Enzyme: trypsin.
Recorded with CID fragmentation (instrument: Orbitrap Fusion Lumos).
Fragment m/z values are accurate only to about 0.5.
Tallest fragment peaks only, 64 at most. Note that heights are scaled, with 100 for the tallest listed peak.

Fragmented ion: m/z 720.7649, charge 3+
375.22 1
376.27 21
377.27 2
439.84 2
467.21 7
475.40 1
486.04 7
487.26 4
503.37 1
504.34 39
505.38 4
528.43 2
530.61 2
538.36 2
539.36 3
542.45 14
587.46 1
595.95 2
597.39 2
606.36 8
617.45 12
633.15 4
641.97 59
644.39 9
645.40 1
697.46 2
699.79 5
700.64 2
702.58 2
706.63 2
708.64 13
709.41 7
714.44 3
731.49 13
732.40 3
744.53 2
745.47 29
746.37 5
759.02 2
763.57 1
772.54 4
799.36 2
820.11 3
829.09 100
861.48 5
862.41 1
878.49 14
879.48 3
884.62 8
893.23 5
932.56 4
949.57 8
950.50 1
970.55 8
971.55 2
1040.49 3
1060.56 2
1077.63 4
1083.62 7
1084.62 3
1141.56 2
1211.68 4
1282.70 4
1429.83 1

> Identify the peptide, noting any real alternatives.
[TMT6plex]-ISTITPQIQAFNLQK[TMT6plex]
Est. probability: 99%
Other possibilities: none found

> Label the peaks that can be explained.
376.27 (y1), 377.27 (y1 isotope), 439.84 (y5^2), 504.34 (y2), 505.38 (y2 isotope), 539.36 (y7^2), 542.45 (b8^2), 595.95 (y8^2), 606.36 (b9^2), 617.45 (y3), 641.97 (b10^2), 644.39 (b4), 645.40 (b4 isotope), 708.64 (y10^2), 714.44 (y4-NH3), 731.49 (y4), 732.40 (y4 isotope), 745.47 (b5), 746.37 (b5 isotope), 772.54 (b12^2), 820.11 (b13-H2O^2), 829.09 (b13^2), 861.48 (y5-NH3), 862.41 (y5-NH3 isotope), 878.49 (y5), 879.48 (y5 isotope), 893.23 (b14^2), 932.56 (y6-NH3), 949.57 (y6), 950.50 (y6 isotope), 970.55 (b7), 971.55 (b7 isotope), 1060.56 (y7-NH3), 1077.63 (y7), 1083.62 (b8), 1084.62 (b8 isotope), 1211.68 (b9), 1282.70 (b10), 1429.83 (b11)

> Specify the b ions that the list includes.
b4, b5, b7, b8, b9, b10, b11, b12, b13 and b14.

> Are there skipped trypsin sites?
There are none.

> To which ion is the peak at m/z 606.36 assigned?
Identity of m/z 606.36: b9^2 - the first 9 residues (ISTITPQIQ), charge 2+.

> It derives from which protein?
Cell division cycle protein 27 homolog (CDC27, P30260), residues 442 to 456.